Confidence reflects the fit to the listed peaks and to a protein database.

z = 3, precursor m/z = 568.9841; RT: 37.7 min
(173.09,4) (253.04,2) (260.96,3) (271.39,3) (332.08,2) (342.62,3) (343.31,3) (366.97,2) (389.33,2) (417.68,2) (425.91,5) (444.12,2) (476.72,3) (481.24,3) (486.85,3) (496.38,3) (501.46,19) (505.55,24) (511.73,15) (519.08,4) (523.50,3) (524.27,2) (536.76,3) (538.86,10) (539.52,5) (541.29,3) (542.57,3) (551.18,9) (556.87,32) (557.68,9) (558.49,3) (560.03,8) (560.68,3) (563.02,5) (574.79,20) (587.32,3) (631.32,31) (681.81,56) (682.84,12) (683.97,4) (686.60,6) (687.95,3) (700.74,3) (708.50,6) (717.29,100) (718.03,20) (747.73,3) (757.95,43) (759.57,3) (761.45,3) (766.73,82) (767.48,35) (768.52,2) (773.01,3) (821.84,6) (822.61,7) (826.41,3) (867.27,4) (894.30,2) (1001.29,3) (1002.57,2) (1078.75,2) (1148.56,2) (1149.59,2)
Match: ATVATIFGQEVADKVR (prob. 90%)
Modifications: none | Chemical formula: C75H125N21O24 | Calculated mass: 1703.9206 Da | Error: +5.8 ppm | Share of listed intensity explained: 50% | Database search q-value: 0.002 | From protein: Triosephosphate isomerase (tpiA, A0A2T5IN60) | Protein positions: 192-207 | Organism: Trichococcus patagoniensis | Precursor neutral mass: 1703.930 Da | Order not shown by the fragments: A1-T2, Q9-R16
Ion assignments: 173.09 = b2, 343.31 = b4, 444.12 = b5, 501.46 = y9^2, 511.73 = y14^3, 574.79 = y10^2, 631.32 = y11^2, 681.81 = y12^2, 717.29 = y13^2, 761.45 = b8, 766.73 = y14^2, 1148.56 = y10, 1149.59 = y10 isotope

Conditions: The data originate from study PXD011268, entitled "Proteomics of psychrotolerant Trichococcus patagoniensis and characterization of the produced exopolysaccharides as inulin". Organism of origin: Trichococcus patagoniensis. Recorded for this sample: strain: DSM 18806T; material: cells; treatment: growth at 0 °C; extract: French press lysate, in-gel tryptic digest; fraction: gel slice d. Digestion: trypsin. Fragmentation by CID; spectra measured on LTQ Orbitrap. The fragment scans are low resolution (about ±0.5 m/z).